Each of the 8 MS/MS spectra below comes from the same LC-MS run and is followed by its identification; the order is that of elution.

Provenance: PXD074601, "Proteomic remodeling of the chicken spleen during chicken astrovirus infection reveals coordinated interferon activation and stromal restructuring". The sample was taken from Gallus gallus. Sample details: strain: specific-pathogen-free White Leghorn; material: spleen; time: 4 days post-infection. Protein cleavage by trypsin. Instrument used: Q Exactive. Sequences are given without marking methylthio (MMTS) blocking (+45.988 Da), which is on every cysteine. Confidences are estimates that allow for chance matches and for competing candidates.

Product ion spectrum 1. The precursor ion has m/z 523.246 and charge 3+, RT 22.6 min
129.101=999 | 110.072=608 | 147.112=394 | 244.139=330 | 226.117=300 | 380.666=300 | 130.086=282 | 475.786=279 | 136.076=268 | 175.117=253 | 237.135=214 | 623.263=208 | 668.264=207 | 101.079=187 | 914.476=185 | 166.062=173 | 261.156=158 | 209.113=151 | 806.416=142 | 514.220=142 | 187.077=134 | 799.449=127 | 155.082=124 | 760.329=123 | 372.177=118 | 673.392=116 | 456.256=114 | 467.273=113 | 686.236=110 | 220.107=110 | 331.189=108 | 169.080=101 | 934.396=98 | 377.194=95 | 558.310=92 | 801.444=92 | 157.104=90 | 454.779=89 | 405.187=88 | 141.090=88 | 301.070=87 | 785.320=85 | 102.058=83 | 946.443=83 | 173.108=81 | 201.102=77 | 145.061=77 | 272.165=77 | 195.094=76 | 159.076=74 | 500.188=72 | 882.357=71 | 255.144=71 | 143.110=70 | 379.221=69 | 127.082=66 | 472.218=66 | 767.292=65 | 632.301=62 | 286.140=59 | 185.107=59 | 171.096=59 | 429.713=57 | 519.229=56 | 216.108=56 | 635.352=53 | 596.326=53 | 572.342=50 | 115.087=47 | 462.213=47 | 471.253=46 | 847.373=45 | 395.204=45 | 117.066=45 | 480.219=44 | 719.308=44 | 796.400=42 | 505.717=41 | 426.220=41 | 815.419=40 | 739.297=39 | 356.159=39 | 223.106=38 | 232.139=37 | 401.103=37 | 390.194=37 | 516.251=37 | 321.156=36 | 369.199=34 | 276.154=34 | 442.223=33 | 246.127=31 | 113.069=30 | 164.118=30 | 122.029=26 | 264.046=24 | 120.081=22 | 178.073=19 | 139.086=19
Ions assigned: 175.117 (y1), 232.139 (y2), 369.199 (y3), 185.107 (y3^2), 426.220 (y4), 596.326 (y6), 145.061 (b2), 739.297 (b10-H2O), 117.066 (a2), 110.072 (imm. H)
What it could be:
- SGGSGAEGGPGSAGIGHGR - 0.90

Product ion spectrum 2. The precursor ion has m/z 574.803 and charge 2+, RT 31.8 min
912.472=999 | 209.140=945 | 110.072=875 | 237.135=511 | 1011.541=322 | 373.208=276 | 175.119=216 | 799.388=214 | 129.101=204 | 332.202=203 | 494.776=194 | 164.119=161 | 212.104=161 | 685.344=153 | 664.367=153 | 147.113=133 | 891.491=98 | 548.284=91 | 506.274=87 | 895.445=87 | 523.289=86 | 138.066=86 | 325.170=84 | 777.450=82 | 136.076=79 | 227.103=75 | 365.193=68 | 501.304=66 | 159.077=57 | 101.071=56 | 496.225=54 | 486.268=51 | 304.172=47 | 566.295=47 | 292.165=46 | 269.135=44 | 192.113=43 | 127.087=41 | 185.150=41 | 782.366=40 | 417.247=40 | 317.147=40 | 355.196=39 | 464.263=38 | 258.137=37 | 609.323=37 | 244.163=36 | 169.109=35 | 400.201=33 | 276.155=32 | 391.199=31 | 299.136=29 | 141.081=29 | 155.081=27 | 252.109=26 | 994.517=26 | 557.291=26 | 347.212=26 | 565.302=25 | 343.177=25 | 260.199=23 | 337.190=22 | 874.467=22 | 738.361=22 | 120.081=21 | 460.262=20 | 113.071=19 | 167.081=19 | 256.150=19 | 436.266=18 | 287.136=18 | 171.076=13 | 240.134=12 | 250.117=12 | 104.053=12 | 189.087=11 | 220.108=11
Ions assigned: 175.119 (y1), 417.247 (y3), 548.284 (y4), 685.344 (y5), 343.177 (y5^2), 799.388 (y6), 400.201 (y6^2), 912.472 (y7), 1011.541 (y8), 506.274 (y8^2), 237.135 (b2), 464.263 (b4), 287.136 (y2-NH3), 782.366 (y6-NH3), 895.445 (y7-NH3), 994.517 (y8-NH3), 209.140 (a2), 436.266 (a4), 566.295 (prec-NH3^2), 252.109 (NH internal), 365.193 (LNH internal), 104.053 (imm. M), 110.072 (imm. H)
What it could be:
- HVLNHMIER - 0.99

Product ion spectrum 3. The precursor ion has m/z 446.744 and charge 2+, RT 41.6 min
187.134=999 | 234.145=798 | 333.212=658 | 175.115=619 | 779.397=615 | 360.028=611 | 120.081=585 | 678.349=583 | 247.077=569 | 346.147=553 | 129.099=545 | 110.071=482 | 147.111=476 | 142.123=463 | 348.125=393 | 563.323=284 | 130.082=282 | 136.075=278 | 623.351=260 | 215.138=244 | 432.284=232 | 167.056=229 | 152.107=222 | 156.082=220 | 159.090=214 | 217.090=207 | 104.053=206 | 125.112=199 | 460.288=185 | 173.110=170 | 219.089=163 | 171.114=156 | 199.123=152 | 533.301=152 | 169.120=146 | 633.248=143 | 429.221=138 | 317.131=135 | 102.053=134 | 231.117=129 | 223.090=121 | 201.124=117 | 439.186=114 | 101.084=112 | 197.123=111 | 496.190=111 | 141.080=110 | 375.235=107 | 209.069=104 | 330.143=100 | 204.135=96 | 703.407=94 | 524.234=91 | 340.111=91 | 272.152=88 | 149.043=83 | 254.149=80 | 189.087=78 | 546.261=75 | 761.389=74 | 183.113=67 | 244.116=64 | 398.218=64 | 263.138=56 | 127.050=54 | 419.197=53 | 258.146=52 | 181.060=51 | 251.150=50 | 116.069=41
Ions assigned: 147.111 (y1), 234.145 (y2), 333.212 (y3), 432.284 (y4), 563.323 (y5), 678.349 (y6), 779.397 (y7), 215.138 (b2), 761.389 (y7-H2O), 348.125 (TDM internal), 104.053 (imm. M)
What it could be:
- LTDMVVSK - 0.99

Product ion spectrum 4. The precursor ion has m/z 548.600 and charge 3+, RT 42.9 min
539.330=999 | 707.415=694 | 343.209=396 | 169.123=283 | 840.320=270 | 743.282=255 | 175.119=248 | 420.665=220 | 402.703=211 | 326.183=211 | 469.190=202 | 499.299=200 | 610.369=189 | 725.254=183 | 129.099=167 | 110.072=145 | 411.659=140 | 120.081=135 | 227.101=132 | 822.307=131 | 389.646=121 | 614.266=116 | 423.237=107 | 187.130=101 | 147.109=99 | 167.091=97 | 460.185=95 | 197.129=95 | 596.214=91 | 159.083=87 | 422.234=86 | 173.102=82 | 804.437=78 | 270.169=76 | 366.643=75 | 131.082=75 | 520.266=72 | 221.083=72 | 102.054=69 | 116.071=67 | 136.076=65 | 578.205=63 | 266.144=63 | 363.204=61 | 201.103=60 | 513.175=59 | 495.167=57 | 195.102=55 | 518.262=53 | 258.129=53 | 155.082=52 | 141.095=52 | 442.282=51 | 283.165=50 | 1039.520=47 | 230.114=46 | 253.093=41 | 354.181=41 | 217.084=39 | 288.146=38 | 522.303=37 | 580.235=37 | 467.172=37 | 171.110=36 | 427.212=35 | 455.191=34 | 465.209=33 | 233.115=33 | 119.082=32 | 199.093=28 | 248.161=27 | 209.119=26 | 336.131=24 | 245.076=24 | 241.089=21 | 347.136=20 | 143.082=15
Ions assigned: 175.119 (y1), 343.209 (y3), 442.282 (y4), 539.330 (y5), 270.169 (y5^2), 610.369 (y6), 707.415 (y7), 513.175 (b4), 840.320 (b7), 420.665 (b7^2), 469.190 (b8^2), 326.183 (y3-NH3), 522.303 (y5-NH3), 495.167 (b4-H2O), 596.214 (b5-H2O), 725.254 (b6-H2O), 822.307 (b7-H2O), 411.659 (b7-H2O^2), 460.185 (b8-H2O^2), 102.054 (a1), 197.129 (PV internal), 227.101 (EP internal), 253.093 (DH internal), 363.204 (PPPA internal), 465.209 (HTEP internal), 110.072 (imm. H)
What it could be:
- EMDHTEPPPAPVPAR - 0.99

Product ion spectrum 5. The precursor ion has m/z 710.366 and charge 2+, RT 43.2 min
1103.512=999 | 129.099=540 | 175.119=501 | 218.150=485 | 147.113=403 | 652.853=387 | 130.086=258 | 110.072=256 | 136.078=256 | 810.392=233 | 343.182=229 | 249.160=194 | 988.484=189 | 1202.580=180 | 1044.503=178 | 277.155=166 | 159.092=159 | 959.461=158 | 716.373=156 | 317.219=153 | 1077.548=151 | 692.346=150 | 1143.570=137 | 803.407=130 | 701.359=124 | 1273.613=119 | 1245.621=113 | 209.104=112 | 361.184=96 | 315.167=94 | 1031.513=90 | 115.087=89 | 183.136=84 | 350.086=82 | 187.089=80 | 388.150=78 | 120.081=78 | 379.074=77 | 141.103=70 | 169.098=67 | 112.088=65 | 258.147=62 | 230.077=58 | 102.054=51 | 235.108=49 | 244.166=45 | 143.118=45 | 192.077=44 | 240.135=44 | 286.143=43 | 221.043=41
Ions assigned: 147.113 (y1), 218.150 (y2), 317.219 (y3), 652.853 (y12^2), 716.373 (b6), 803.407 (b7), 988.484 (b9), 1103.512 (b10), 1202.580 (b11), 1273.613 (b12), 130.086 (y1-NH3), 1245.621 (a12), 701.359 (prec-H2O^2), 230.077 (ND internal), 249.160 (LY-CO internal), 277.155 (LY internal), 388.150 (SAND internal), 112.088 (imm. R-NH3), 136.078 (imm. Y)
What it could be:
- DARPLYSANDVAK - 0.99

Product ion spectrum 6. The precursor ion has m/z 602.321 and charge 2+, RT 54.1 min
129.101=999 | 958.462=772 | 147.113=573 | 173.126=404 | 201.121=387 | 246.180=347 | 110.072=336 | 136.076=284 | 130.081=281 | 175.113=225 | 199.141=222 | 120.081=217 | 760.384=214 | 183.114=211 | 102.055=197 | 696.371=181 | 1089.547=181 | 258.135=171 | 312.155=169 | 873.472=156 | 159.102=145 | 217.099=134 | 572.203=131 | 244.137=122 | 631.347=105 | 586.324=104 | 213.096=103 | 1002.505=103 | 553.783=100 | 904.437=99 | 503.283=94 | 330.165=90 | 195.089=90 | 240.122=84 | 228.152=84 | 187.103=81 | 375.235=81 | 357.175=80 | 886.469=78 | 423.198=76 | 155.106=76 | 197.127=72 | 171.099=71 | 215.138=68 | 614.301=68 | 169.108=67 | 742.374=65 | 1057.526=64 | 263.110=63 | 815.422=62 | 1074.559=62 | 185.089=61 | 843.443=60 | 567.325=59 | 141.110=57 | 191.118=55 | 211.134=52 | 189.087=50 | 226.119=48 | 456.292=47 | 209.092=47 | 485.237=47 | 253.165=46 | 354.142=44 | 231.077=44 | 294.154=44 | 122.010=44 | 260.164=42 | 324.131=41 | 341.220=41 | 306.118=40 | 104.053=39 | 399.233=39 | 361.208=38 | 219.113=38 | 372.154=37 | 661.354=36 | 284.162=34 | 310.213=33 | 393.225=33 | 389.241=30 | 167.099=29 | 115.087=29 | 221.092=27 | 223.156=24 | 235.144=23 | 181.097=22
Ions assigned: 147.113 (y1), 246.180 (y2), 361.208 (y3), 399.233 (b3), 567.325 (b5), 284.162 (b5^2), 696.371 (b6), 843.443 (b7), 958.462 (b8), 1057.526 (b9), 129.101 (y1-H2O), 253.165 (b2-NH3), 102.055 (imm. E), 120.081 (imm. F)
What it could be:
- IREPAEFDVK - 0.85
Looks chimeric with: LSELEQNIEK, 2+, precursor 601.82. Ions: 330.165 (b3), 389.241 (y3), 503.283 (y4), 760.384 (y6), 873.472 (y7), 1002.505 (y8), 1089.547 (y9)

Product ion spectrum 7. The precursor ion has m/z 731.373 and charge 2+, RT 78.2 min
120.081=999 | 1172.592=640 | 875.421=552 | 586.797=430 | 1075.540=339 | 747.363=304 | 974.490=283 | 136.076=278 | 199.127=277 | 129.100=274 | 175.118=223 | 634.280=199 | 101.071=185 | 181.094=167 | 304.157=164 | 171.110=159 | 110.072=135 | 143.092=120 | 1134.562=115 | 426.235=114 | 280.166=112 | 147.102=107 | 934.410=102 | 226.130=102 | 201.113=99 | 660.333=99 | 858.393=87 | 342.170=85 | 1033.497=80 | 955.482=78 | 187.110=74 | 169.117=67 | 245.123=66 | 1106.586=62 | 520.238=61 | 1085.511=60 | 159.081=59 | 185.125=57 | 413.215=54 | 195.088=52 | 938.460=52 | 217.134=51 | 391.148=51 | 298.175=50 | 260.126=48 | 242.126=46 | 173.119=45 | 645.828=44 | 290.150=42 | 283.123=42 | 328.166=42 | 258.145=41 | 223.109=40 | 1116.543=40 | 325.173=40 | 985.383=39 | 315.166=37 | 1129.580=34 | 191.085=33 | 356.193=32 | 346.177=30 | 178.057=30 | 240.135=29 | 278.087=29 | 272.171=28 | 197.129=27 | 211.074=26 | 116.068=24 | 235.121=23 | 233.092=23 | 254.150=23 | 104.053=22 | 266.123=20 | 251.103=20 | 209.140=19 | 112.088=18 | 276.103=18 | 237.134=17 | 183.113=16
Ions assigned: 175.118 (y1), 304.157 (y2), 520.238 (y4), 634.280 (y5), 747.363 (y6), 875.421 (y7), 974.490 (y8), 1075.540 (y9), 1172.592 (y10), 586.797 (y10^2), 660.333 (y11^2), 290.150 (b3), 858.393 (y7-NH3), 280.166 (PTV-H2O internal), 298.175 (PTV internal), 315.166 (INS internal), 328.166 (FPT-H2O internal), 346.177 (FPT internal), 356.193 (QIN internal), 426.235 (PTVQ internal), 101.071 (imm. Q), 112.088 (imm. R-NH3), 120.081 (imm. F)
What it could be:
- AAFPTVQINSEER - 0.99

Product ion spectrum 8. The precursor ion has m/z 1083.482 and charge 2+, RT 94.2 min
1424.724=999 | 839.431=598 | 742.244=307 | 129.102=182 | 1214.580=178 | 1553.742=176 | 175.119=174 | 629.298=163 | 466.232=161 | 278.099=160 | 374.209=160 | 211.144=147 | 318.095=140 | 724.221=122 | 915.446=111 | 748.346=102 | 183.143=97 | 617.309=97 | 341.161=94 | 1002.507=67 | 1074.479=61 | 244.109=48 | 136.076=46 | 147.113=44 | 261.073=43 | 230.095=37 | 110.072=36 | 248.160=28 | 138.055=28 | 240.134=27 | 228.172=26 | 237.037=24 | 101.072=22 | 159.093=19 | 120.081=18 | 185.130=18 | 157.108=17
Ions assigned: 175.119 (y1), 915.446 (y8), 1214.580 (y11), 1424.724 (y13), 1553.742 (y14), 237.037 (b2), 742.244 (b6), 157.108 (y1-H2O), 318.095 (b3-H2O), 724.221 (b6-H2O), 1074.479 (prec-H2O^2), 211.144 (PI internal), 278.099 (CK internal), 101.072 (imm. Q)
What it could be:
- CSVCKEPIMPAPGQEETVR - 0.90